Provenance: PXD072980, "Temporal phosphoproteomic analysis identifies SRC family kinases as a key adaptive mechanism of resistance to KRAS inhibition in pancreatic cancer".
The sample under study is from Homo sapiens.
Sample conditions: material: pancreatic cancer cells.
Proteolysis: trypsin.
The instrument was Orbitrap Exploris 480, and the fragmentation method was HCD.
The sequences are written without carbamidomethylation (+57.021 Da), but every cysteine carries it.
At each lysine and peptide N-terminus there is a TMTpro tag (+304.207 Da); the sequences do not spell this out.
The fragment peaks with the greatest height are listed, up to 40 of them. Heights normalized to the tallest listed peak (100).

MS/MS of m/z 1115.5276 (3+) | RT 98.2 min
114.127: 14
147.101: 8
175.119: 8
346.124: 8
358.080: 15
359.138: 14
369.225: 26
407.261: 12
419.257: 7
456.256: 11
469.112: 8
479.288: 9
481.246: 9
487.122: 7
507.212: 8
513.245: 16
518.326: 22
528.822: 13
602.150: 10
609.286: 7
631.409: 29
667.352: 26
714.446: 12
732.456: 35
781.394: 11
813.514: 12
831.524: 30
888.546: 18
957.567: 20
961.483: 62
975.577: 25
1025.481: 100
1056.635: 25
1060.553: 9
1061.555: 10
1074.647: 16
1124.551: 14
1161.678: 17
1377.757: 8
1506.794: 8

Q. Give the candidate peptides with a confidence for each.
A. NVLTVGSVSSEELDENY[Phospho]VPM[Oxidation]NPNSPPR
Confidence in the match: 0.99

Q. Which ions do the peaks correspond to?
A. 175.119 (y_1+); 346.124 (internal SEE); 358.080 (internal NY[Phospho]); 359.138 (internal PM[Oxidation]N); 369.225 (y_3+); 419.257 (b_1+); 456.256 (y_4+); 469.112 (internal ENY[Phospho]-H2O); 481.246 (y_9-CH4SO++); 487.122 (internal ENY[Phospho]); 513.245 (y_9++); 518.326 (b_2+); 602.150 (internal DENY[Phospho]); 631.409 (b_3+); 667.352 (y_6+); 714.446 (b_4-H2O+); 732.456 (b_4+); 781.394 (y_7+); 813.514 (b_5-H2O+); 831.524 (b_5+); 888.546 (b_6+); 957.567 (b_7-H2O+); 961.483 (y_9-CH4SO+); 975.577 (b_7+); 1025.481 (y_9+); 1056.635 (b_8-H2O+); 1060.553 (y_10-CH4SO+); 1061.555 (y_10-CH4SO+ M+1); 1074.647 (b_8+); 1124.551 (y_10+); 1161.678 (b_9+); 1377.757 (b_11+); 1506.794 (b_12+)

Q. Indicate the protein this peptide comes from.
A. GRB2-associated-binding protein 1 (GAB1, Q13480), residues 431 to 457.

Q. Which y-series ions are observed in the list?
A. y1, y3, y4, y6, y7, y9 and y10.